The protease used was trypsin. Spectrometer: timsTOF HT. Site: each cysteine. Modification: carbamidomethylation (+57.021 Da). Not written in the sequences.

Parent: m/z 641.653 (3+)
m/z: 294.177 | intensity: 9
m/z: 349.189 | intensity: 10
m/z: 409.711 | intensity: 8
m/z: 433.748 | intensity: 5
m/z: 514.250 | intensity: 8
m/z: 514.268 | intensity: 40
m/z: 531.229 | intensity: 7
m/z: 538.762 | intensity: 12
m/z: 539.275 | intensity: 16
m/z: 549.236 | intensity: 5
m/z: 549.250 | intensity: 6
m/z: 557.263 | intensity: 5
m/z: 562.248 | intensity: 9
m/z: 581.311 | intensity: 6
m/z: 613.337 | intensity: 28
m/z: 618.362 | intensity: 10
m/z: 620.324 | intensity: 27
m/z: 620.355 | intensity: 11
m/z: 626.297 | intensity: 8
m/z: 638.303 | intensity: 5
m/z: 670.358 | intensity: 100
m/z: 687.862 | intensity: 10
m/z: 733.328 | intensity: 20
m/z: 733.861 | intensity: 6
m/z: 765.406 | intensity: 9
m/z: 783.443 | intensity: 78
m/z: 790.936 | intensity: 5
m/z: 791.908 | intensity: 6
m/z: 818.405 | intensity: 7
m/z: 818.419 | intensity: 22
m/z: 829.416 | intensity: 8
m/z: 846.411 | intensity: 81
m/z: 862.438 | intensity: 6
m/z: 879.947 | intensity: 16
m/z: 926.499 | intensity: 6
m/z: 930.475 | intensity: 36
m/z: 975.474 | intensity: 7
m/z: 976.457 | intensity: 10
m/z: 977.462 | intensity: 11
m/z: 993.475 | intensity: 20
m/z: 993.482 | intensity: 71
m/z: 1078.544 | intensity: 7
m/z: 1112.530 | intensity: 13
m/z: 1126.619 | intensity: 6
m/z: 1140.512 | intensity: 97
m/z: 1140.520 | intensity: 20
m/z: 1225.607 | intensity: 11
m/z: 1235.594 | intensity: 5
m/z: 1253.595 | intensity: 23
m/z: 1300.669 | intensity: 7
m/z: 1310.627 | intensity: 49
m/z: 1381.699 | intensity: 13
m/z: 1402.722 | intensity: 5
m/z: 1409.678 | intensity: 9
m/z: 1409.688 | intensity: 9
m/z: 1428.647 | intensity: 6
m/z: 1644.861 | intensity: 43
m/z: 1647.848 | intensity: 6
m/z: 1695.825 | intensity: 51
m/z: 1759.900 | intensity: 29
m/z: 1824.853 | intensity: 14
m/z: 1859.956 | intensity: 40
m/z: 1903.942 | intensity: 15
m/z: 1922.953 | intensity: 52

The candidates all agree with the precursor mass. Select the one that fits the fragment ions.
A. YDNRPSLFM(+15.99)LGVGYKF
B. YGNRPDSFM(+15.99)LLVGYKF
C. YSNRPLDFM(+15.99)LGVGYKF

YDNRPSLFM(+15.99)LGVGYKF, labeled A.

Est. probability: 0.99
Peak assignments: 670.358 y6, 1140.512 b9, 846.411 b7, 783.443 y7, 1922.953 parent, 1310.627 b11, 1644.861 y14, 514.268 y4, 930.475 y8, 1759.900 y15, 613.337 y5, 620.324 parent-CH4SO^3, 1253.595 b10, 818.419 a7, 993.475 b8, 733.328 b6, 539.275 y9^2, 1381.699 a12, 977.462 b8-NH3+i, 1225.607 a10, 349.189 GYK internal, 687.862 y12^2, 976.457 b8-NH3, 1409.688 b12, 562.248 b9-NH3^2, 294.177 y2, 975.474 b8-H2O, 531.229 b4-H2O, 733.861 b13^2, 1235.594 b10-H2O, 1402.722 b13-CH4SO, 549.236 b4